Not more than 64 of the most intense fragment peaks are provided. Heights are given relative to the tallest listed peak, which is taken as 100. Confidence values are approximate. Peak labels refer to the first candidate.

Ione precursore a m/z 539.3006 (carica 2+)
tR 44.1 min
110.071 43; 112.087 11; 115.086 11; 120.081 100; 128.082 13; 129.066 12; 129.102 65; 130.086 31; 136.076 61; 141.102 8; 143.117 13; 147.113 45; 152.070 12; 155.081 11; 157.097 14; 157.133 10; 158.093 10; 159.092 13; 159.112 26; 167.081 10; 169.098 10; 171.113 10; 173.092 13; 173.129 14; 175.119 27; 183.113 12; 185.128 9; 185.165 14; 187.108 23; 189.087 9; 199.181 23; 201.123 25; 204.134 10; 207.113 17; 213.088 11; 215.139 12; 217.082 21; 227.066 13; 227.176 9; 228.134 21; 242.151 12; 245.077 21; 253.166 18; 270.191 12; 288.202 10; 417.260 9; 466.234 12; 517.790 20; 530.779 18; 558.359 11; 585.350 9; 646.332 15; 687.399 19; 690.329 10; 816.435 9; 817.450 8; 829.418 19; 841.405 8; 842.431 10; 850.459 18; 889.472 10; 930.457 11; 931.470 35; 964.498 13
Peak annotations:
| m/z | ion |
|---|---|
| 147.113 | y1+ +K |
| 204.134 | y2+ +G |
| 558.359 | y6+ |
| 687.399 | y7+ +E |
| 850.459 | y8+ +Y |
| 964.498 | y9+ +N |
| 228.134 | b2+ +LN |
| 129.102 | y1-H2O+ |
| 130.086 | y1-NH3+ |
| 187.108 | y2-NH3+ |
| 530.779 | parent-NH3++ |
| 242.151 | GLA internal |
| 136.076 | Imm-Y |
Possible peptides:
1. LNYEGLAIGK - 0.98
Modifications: none
Formula: C49H80N12O15
Calculated mass: 1076.5866 Da
Precursor error: +0.0 ppm
Intensity explained: 30%
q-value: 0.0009
Order not fixed by the main ion series: G5-I8

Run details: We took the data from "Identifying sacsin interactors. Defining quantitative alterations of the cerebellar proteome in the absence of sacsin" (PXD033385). Species listed for the study: Homo sapiens and Mus musculus. The sample: strain: C57BL/6; material: cerebellum; genotype: Sacs knockout; extract: whole tissue lysate (8 M urea); method: Orbitrap Exploris 480. Enzyme used for proteolysis: trypsin. Precursor fragmentation: HCD.